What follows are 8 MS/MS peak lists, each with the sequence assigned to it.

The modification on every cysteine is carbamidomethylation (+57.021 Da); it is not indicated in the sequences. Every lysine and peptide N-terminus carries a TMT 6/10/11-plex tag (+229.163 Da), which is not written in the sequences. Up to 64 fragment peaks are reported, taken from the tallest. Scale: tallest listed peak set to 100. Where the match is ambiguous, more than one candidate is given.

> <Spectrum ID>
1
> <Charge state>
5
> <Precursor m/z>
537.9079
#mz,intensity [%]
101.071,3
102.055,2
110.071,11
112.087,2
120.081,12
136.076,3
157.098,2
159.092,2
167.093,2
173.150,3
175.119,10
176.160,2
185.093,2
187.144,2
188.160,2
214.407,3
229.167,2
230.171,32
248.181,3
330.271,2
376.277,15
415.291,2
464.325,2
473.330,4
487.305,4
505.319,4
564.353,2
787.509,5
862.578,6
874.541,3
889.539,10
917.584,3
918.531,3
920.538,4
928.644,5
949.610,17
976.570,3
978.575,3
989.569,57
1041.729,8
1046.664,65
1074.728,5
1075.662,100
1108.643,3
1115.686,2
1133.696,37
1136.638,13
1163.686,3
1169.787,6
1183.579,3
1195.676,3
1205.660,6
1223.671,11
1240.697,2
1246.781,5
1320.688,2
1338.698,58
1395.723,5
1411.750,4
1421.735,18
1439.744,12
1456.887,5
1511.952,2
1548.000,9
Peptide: AKESDFSDTLSPSKEK
P(correct): 0.99
Explained intensity: 62% | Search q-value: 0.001 | Organism: Homo sapiens | Precursor neutral mass: 2684.503 Da | Order not shown by the fragments: A1-E3
Identified fragments: 102.055: Imm-E | 120.081: Imm-F | 157.098: internal SP-CO | 185.093: internal SP | 230.171: cleaved tag | 376.277: y1 | 487.305: y2-H2O | 505.319: y2 | 787.509: b3 | 862.578: y3 | 874.541: b4 | 949.610: y4 | 989.569: b5 | 1046.664: y5 | 1108.643: a6 | 1115.686: y6-H2O | 1133.696: y6 | 1136.638: b6 | 1195.676: a7 | 1205.660: b7-H2O | 1223.671: b7 | 1246.781: y7 | 1320.688: b8-H2O | 1338.698: b8 | 1411.750: a9 | 1421.735: b9-H2O | 1439.744: b9

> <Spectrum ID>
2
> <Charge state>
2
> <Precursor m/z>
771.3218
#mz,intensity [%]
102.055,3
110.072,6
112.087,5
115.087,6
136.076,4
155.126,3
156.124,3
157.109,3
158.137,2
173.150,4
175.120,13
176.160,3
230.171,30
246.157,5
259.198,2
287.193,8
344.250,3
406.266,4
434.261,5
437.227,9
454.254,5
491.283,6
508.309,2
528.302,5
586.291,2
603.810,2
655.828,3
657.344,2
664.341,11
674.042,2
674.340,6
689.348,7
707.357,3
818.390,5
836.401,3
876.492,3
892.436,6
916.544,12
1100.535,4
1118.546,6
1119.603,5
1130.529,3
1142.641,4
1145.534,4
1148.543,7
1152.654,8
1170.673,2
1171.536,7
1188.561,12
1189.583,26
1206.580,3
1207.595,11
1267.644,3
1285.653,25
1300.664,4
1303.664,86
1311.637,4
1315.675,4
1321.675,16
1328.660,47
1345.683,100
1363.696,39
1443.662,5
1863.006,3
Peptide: GFGS(+79.97)EEGS(+79.97)RAR
P(correct): 0.90
Explained intensity: 16% | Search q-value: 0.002 | Organism: Homo sapiens | Precursor neutral mass: 1540.629 Da | Order not shown by the fragments: S4-R9
Identified fragments: 102.055: Imm-E | 112.087: Imm-R-NH3 | 157.109: y1-H2O | 175.120: y1 | 230.171: cleaved tag | 246.157: y2 | 259.198: a1 | 287.193: b1 | 406.266: a2 | 434.261: b2 | 491.283: b3 | 528.302: y5-H3PO4 | 657.344: y6-H3PO4 | 689.348: b5-H3PO4 | 818.390: b6-H3PO4

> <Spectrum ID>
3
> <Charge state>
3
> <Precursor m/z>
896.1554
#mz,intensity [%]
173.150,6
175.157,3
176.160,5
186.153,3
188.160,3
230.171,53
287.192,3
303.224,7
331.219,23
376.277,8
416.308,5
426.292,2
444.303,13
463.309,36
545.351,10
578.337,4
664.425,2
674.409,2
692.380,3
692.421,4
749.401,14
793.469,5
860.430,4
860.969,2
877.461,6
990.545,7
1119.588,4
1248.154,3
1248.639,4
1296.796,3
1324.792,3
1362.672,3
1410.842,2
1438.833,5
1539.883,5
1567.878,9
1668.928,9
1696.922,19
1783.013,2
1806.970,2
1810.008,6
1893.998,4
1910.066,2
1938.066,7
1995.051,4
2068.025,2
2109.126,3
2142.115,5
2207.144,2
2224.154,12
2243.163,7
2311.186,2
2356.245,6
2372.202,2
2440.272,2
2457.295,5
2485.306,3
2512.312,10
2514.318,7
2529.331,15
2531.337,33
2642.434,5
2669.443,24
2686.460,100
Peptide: TITFTSSKNEELQGNDSK
P(correct): 0.99
Explained intensity: 76% | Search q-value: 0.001 | Organism: Homo sapiens | Precursor neutral mass: 2685.444 Da | Order not shown by the fragments: S7-K8
Identified fragments: 230.171: cleaved tag | 303.224: a1 | 331.219: b1 | 376.277: y1 | 416.308: a2 | 426.292: b2-H2O | 444.303: b2 | 463.309: y2 | 545.351: b3 | 578.337: y3 | 664.425: a4 | 674.409: b4-H2O | 692.380: y4 | 692.421: b4 | 749.401: y5 | 793.469: b5 | 860.430: y6-NH3 | 877.461: y6 | 990.545: y7 | 1119.588: y8 | 1248.639: y9 | 1296.796: a8 | 1324.792: b8 | 1362.672: y10 | 1410.842: a9 | 1438.833: b9 | 1539.883: a10 | 1567.878: b10 | 1668.928: a11 | 1696.922: b11 | 1806.970: y12 | 1810.008: b12 | 1893.998: y13 | 1910.066: a13 | 1938.066: b13 | 2109.126: b15 | 2142.115: y15 | 2207.144: b16-NH3 | 2224.154: b16 | 2243.163: y16 | 2311.186: b17 | 2356.245: y17 | 2686.460: parent

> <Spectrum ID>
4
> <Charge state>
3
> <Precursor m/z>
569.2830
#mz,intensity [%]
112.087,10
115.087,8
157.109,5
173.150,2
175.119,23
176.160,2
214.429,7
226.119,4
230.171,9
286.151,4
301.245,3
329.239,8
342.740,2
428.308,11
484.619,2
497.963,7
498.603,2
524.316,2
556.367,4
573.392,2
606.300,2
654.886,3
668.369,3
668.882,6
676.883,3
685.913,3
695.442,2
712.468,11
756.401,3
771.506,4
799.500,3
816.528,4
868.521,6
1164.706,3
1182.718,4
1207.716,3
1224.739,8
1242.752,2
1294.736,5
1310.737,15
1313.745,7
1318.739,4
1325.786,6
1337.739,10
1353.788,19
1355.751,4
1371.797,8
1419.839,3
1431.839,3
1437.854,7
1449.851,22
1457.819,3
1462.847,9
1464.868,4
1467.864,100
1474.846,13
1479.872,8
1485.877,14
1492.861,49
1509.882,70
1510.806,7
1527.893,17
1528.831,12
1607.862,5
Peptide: VVQRSS(+79.97)LS(+79.97)RER
P(correct): 0.85
Explained intensity: 17% | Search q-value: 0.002 | Organism: Homo sapiens | Precursor neutral mass: 1704.827 Da | Order not shown by the fragments: S6-E10
Identified fragments: 112.087: Imm-R-NH3 | 157.109: y1-H2O | 175.119: y1 | 230.171: cleaved tag | 286.151: y2-H2O | 301.245: a1 | 329.239: b1 | 428.308: b2 | 556.367: b3 | 695.442: b4-NH3 | 712.468: b4 | 771.506: a5 | 799.500: b5 | 868.521: b6-H3PO4

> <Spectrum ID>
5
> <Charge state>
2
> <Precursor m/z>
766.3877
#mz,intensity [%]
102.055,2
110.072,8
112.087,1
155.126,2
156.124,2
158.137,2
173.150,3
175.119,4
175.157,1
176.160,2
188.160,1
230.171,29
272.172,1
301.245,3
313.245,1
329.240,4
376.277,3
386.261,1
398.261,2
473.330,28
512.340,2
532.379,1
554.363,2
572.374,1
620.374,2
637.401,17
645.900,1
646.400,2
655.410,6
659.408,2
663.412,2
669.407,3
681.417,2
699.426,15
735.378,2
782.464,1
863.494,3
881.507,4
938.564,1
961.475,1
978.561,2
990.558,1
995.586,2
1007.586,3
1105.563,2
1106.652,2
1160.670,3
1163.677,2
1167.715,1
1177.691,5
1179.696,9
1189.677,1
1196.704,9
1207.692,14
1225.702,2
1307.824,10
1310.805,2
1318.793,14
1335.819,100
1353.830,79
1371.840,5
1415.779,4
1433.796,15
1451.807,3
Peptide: VS(+79.97)RT(+79.97)PEPK
P(correct): 0.90
Explained intensity: 21% | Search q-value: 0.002 | Organism: Homo sapiens | Precursor neutral mass: 1530.761 Da | Order not shown by the fragments: S2-T4, P5-E6
Identified fragments: 102.055: Imm-E | 112.087: Imm-R-NH3 | 230.171: cleaved tag | 301.245: a1 | 329.240: b1 | 376.277: y1 | 398.261: b2-H3PO4 | 473.330: y2 | 554.363: b3-H3PO4 | 681.417: y4-H2O | 699.426: y4 | 735.378: b4-H3PO4 | 782.464: y5-H3PO4 | 938.564: y6-H3PO4 | 961.475: b6-H3PO4 | 1105.563: y7-H3PO4

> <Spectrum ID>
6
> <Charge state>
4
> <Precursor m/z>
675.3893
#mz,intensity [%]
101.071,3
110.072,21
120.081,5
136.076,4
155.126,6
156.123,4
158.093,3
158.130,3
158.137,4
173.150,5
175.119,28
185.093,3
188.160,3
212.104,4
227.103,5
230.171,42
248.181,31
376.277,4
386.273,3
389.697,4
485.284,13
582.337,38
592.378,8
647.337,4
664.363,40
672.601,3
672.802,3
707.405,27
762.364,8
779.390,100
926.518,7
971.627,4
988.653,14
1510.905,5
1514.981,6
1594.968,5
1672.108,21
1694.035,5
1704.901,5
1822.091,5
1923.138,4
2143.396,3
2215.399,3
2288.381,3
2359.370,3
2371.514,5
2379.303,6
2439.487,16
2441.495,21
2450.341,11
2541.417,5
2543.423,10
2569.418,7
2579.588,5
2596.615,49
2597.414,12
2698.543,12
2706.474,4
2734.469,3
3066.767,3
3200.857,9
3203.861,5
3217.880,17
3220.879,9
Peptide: LKMYNKEVQTVCAGLTR
P(correct): 0.90
Explained intensity: 15% | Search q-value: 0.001 | Organism: Homo sapiens | Precursor neutral mass: 2697.528 Da | Order not shown by the fragments: L1-E7, V11-T16
Identified fragments: 101.071: Imm-Q | 136.076: Imm-Y | 158.093: y1-NH3 | 175.119: y1 | 230.171: cleaved tag | 1594.968: b7 | 1694.035: b8 | 1822.091: b9 | 1923.138: b10 | 2698.543: parent

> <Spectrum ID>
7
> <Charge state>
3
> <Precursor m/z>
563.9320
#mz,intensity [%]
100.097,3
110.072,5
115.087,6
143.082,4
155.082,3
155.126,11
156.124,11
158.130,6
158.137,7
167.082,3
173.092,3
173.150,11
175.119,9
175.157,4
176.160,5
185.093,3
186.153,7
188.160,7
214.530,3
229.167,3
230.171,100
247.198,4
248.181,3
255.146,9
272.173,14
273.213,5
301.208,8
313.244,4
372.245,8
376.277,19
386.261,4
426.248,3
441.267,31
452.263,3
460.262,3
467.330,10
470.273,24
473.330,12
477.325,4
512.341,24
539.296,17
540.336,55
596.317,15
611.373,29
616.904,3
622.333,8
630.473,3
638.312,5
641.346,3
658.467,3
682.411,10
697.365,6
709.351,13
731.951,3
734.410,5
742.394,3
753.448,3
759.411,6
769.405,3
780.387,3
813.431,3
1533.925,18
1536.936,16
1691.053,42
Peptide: AAS(+79.97)VAAATTS(+79.97)PTPR
P(correct): 0.95
Explained intensity: 51% | Organism: Homo sapiens | Precursor neutral mass: 1688.774 Da | Order not shown by the fragments: S3-V4, A7-S10, P11-T12
Identified fragments: 175.119: y1 | 230.171: cleaved tag | 255.146: y2-NH3 | 272.173: y2 | 273.213: a1 | 301.208: b1 | 372.245: b2 | 441.267: b3-H3PO4 | 452.263: y4-H2O | 470.273: y4 | 539.296: y5-H3PO4 | 540.336: b4-H3PO4 | 611.373: b5-H3PO4 | 638.312: b4 | 682.411: b6-H3PO4 | 709.351: b5 | 753.448: b7-H3PO4 | 780.387: b6

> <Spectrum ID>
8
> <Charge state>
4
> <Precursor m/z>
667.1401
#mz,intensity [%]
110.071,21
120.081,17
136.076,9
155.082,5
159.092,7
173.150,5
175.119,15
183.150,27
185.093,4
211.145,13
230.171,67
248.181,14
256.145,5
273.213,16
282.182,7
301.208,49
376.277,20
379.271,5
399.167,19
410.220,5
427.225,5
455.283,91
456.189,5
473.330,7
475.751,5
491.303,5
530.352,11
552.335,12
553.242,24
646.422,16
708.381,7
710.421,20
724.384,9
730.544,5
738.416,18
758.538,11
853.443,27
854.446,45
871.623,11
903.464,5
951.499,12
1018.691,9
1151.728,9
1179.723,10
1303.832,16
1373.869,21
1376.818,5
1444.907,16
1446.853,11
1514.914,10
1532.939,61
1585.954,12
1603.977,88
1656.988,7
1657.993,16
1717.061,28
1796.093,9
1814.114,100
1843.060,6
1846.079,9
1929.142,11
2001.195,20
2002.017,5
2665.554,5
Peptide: APGPWDPLASAAGLKEGGKR
P(correct): 0.90
Explained intensity: 40% | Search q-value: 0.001 | Organism: Homo sapiens | Precursor neutral mass: 2664.531 Da | Order not shown by the fragments: P2-G3, P7-S10, A12-E16, G17-K19
Identified fragments: 159.092: Imm-W | 175.119: y1 | 230.171: cleaved tag | 273.213: a1 | 282.182: internal PLA | 301.208: b1 | 399.167: internal PWD | 455.283: b3 | 456.189: internal GPWD | 552.335: b4 | 553.242: internal PGPWD | 646.422: y4 | 710.421: a5 | 738.416: b5 | 853.443: b6 | 1373.869: y9 | 1444.907: y10 | 1514.914: y11-NH3 | 1585.954: y12-NH3 | 1796.093: y14-NH3 | 2665.554: parent

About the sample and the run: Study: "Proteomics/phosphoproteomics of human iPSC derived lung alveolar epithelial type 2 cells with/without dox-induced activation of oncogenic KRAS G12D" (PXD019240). Sample organism: Homo sapiens. Enzyme used for proteolysis: trypsin. Instrument: Q Exactive HF-X. Charge deconvolution was applied to those fragments whose charge was readable.